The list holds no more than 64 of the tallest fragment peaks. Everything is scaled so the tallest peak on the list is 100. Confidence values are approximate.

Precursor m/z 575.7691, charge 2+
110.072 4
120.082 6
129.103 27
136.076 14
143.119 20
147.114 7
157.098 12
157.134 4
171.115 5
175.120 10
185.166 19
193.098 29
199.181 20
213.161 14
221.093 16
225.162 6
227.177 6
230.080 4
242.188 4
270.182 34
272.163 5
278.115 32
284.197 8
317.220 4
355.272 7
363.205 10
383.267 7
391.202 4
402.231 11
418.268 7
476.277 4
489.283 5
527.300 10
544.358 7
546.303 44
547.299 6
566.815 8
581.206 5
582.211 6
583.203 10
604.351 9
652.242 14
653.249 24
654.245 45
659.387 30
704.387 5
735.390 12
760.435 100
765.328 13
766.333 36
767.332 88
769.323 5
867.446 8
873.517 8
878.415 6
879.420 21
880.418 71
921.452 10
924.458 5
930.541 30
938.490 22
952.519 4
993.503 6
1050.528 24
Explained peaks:
129.10 y1-H2O
147.11 y1
230.08 b2
242.19 y2-H2O
317.22 y3
418.27 y4
604.35 y5
735.39 y6
921.45 y8
Best candidate: DNGEMWTGLK [0.90]
Modifications: none
Theoretical neutral mass: 1149.5125 Da
Explained intensity: 8%
Cleavages seen: 6 of 9
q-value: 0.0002
Measured neutral mass: 1149.524 Da
Order not shown by the fragments: D1-N2, G3-E4, G8-L9
Apparently also in the isolation window: GYGITLGNSLR/2 at m/z 575.82, with y1 175.12, b2 221.09, b3 278.12, b4 391.20, y4 489.28, y5 546.30, y6 659.39, y7 760.44, y8 873.52, y9 930.54

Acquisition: Organism of origin: Acididesulfobacillus acetoxydans. Digested with trypsin. Data were collected with HCD fragmentation on Orbitrap Exploris 480.